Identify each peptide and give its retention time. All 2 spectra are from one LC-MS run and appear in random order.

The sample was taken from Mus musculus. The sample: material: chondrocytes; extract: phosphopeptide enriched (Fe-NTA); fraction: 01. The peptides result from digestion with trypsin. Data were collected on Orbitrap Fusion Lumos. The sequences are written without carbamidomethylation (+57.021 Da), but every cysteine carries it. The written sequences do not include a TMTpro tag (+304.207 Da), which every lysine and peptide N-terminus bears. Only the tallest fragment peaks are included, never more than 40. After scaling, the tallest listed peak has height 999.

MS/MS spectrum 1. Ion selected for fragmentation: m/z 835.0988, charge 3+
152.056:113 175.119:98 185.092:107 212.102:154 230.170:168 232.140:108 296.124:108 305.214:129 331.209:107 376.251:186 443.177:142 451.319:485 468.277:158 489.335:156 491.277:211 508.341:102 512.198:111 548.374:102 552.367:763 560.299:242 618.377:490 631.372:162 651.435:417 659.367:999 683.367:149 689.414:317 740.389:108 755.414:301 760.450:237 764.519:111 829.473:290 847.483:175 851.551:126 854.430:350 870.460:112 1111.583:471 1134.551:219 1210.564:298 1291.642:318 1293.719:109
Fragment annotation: 451.319 [y1], 552.367 [y2], 651.435 [y3], 764.519 [y4], 851.551 [y5], 1293.719 [y9], 376.251 [b1], 491.277 [b2], 1210.564 [b8], 560.299 [b3-H3PO4], 659.367 [b4-H3PO4], 870.460 [b6-H3PO4], 185.092 [int. PS], 212.102 [int. PN], 443.177 [int. EPSE], 305.214 [cleaved tag]
First choice: ADS[Phospho]VPNLEPSEESLVTK
Confidence: 99%
Recorded at 94.5 min

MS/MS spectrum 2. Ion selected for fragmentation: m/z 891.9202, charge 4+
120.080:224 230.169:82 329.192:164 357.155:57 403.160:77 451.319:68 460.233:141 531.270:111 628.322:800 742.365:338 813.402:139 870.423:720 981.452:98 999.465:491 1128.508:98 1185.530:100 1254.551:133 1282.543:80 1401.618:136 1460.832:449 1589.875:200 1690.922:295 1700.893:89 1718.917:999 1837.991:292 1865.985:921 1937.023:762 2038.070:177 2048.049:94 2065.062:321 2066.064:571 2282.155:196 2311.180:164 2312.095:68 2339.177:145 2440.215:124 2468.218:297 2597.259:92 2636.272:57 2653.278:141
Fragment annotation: 329.192 [y3], 460.233 [y4], 531.270 [y5], 628.322 [y6], 742.365 [y7], 813.402 [y8], 870.423 [y9], 999.465 [y10], 1128.508 [y11], 1185.530 [y12], 1460.832 [b7], 1589.875 [b8], 1718.917 [b9], 1865.985 [b10], 1937.023 [b11], 2066.064 [b12], 981.452 [y10-H2O], 1254.551 [y13-H3PO4], 1401.618 [y14-H3PO4], 1700.893 [b9-H2O], 2048.049 [b12-H2O], 2282.155 [b14-H3PO4], 2339.177 [b15-H3PO4], 2468.218 [b16-H3PO4], 2597.259 [b17-H3PO4], 1690.922 [a9], 1837.991 [a10], 2038.070 [a12], 120.080 [F immonium]
First choice: RPKPEEDEEFAEFS[Phospho]GEEGANPAMGPR
Confidence: 99%
Recorded at 73.1 min